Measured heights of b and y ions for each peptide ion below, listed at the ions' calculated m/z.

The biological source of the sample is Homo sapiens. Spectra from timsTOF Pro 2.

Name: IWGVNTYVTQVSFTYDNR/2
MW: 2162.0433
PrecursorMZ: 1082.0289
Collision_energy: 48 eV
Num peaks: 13
289.162 100 y(2)
300.171 80 b(2)
567.252 78 y(4)
570.303 69 b(5)
668.300 84 y(5)
671.351 51 b(6)
815.368 59 y(6)
834.414 59 b(7)
902.400 55 y(7)
933.483 57 b(8)
1230.575 33 y(10)
1261.658 28 b(11)
1593.754 22 y(13)

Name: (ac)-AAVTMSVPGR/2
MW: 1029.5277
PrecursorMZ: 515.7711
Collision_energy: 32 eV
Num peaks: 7
329.193 38 y(3)
428.262 100 y(4)
515.294 25 y(5)
646.334 46 y(6)
747.382 50 y(7)
846.450 56 y(8)
917.487 23 y(9)

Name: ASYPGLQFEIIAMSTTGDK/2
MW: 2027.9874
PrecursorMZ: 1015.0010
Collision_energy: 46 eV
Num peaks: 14
420.209 70 y(4)
476.214 60 b(5)
521.257 24 y(5)
589.298 44 b(6)
608.289 69 y(6)
717.357 100 b(7)
739.329 76 y(7)
810.366 61 y(8)
864.425 73 b(8)
923.450 45 y(9)
1036.534 73 y(10)
1106.552 63 b(10)
1165.577 61 y(11)
1219.636 18 b(11)

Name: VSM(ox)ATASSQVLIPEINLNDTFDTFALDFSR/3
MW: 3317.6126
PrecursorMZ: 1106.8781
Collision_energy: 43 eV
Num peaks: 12
409.219 71 y(3)
524.246 93 y(4)
577.265 83 b(6)
637.330 46 y(5)
708.367 76 y(6)
944.957 100 y(16) 2+
978.456 49 b(10)
1058.005 86 y(18) 2+
1071.510 20 y(9)
1091.540 20 b(11)
1114.547 68 y(19) 2+
1204.624 54 b(12)

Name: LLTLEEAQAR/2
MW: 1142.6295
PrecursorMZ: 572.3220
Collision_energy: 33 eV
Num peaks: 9
227.175 70 b(2)
374.215 30 y(3)
441.307 30 b(4)
574.294 13 y(5)
703.337 100 y(6)
770.429 48 b(7)
816.421 56 y(7)
917.469 50 y(8)
1030.553 47 y(9)

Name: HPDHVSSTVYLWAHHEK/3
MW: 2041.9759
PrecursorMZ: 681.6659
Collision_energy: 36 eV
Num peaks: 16
413.214 49 y(3)
431.196 52 b(8) 2+
460.741 49 y(7) 2+
480.730 69 b(9) 2+
562.262 82 b(10) 2+
586.273 21 b(5)
621.310 5 y(5)
711.844 5 b(12) 2+
729.362 100 y(12) 2+
807.390 25 y(6)
847.426 33 y(14) 2+
904.939 49 y(15) 2+
920.474 41 y(7)
960.453 47 b(9)
1083.537 16 y(8)
1493.717 49 b(13)

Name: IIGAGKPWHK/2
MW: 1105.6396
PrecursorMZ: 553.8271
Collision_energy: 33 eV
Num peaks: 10
284.197 59 b(3)
412.255 5 b(5)
567.304 47 y(4)
637.403 5 b(7)
752.420 51 y(6)
823.457 27 y(7)
823.482 40 b(8)
880.479 100 y(8)
960.541 28 b(9)
993.563 54 y(9)

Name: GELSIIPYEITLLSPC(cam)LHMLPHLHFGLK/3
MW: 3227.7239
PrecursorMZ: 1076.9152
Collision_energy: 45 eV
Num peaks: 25
300.155 18 b(3)
317.218 93 y(3)
387.187 63 b(4)
474.774 91 y(8) 2+
500.271 91 b(5)
601.346 73 y(5)
613.356 47 b(6)
710.408 34 b(7)
850.450 47 y(14) 2+
873.472 97 b(8)
948.541 60 y(8)
950.508 58 y(16) 2+
1002.514 23 b(9)
1007.050 55 y(17) 2+
1057.574 71 y(18) 2+
1061.625 61 y(9)
1114.116 60 y(19) 2+
1178.637 71 y(20) 2+
1216.646 49 b(11)
1258.158 52 b(22) 2+
1260.169 27 y(21) 2+
1308.695 100 y(22) 2+
1314.700 68 b(23) 2+
1365.237 62 y(23) 2+
1442.814 45 b(13)

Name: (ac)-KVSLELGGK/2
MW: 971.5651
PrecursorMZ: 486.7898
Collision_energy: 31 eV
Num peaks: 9
357.213 39 b(3)
374.240 58 y(4)
503.282 22 y(5)
599.340 100 b(5)
616.366 29 y(6)
703.398 79 y(7)
712.424 55 b(6)
769.445 92 b(7)
826.467 40 b(8)

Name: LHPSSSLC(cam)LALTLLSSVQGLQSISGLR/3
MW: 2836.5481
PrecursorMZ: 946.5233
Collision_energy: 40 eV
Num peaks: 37
251.150 36 b(2)
345.224 43 y(3)
432.257 21 y(4)
498.253 42 b(9) 2+
529.801 56 y(10) 2+
533.771 63 b(10) 2+
545.341 23 y(5)
590.313 36 b(11) 2+
632.373 26 y(6)
640.837 30 b(12) 2+
666.367 100 y(13) 2+
697.379 44 b(13) 2+
753.921 54 b(14) 2+
760.431 44 y(7)
779.452 37 y(15) 2+
797.437 53 b(15) 2+
873.515 25 y(8)
882.414 19 b(8)
930.537 68 y(9)
954.517 35 b(18) 2+
983.027 24 b(19) 2+
995.498 38 b(9)
1039.569 27 b(20) 2+
1058.593 46 y(20) 2+
1058.595 29 y(10)
1066.535 33 b(10)
1103.599 28 b(21) 2+
1157.664 19 y(11)
1158.651 22 y(22) 2+
1179.619 31 b(11)
1244.696 16 y(12)
1245.683 19 y(24) 2+
1247.173 23 b(24) 2+
1280.667 16 b(12)
1294.210 38 y(25) 2+
1331.728 28 y(13)
1393.751 13 b(13)

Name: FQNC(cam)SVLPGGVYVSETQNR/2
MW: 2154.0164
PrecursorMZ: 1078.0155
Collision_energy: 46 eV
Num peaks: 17
276.134 82 b(2)
417.220 65 y(3)
518.268 42 y(4)
550.208 46 b(4)
637.240 100 b(5)
647.311 63 y(5)
734.343 38 y(6)
736.308 79 b(6)
849.392 60 b(7)
946.445 35 b(8)
996.474 51 y(8)
1003.467 7 b(9)
1060.488 60 b(10)
1159.556 54 b(11)
1306.639 60 y(12)
1419.723 34 y(13)
1637.763 7 b(15)